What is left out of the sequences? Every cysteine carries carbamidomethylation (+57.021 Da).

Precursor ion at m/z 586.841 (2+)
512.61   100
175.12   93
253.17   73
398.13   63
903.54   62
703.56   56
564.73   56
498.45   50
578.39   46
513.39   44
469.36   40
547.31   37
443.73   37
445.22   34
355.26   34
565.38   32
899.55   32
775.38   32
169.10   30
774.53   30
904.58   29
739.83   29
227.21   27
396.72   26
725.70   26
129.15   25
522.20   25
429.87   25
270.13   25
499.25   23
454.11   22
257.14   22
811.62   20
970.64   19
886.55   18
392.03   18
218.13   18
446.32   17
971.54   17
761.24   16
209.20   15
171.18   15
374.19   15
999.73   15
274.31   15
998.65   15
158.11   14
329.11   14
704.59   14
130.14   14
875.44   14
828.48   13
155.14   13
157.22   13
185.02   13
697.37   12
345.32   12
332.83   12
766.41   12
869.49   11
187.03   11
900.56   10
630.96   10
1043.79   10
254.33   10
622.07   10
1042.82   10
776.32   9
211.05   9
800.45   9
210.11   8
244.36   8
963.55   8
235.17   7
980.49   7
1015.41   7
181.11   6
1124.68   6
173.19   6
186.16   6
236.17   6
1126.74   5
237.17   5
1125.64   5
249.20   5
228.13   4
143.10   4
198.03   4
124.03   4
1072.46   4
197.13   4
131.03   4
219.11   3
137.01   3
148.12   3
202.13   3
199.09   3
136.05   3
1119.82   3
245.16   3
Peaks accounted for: 175.12 is y1; 253.17 is b2-NH3; 903.54 is y9; 703.56 is y7; 547.31 is y5; 899.55 is b9; 774.53 is y8; 904.58 is y9 iso1; 270.13 is b2; 970.64 is a10; 886.55 is y9-NH3; 446.32 is y4; 274.31 is y2 or y5²⁺; 998.65 is b10; 158.11 is y1-NH3; 704.59 is y7 iso1; 828.48 is b8; 157.22 is y1-H2O; 345.32 is y3; 900.56 is b9 iso1
Interpretation: IREAGVTTAVR
Match probability: 0.99
Competing matches: none close
Modifications: none; Elemental formula: C49H89N17O16; Protein match: Uncharacterized oxidoreductase MSMEG_1603/MSMEI_1564 (MSMEG_1603, A0QSU4); Organism: Mycolicibacterium smegmatis; Measured neutral mass: 1171.667 Da; Residues the ladder does not order: I1-R2, G5-V6

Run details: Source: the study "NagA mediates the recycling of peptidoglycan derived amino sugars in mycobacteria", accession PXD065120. This sample is of Mycolicibacterium smegmatis origin. Conditions of this sample: material: whole cells; medium: Middlebrook 7H9; time: mid-exponential phase (OD600 0.8); genotype: wild type. The protein sample was treated with trypsin for digestion. Analysis was carried out on Orbitrap Fusion. Fragment m/z values are accurate only to about 0.5.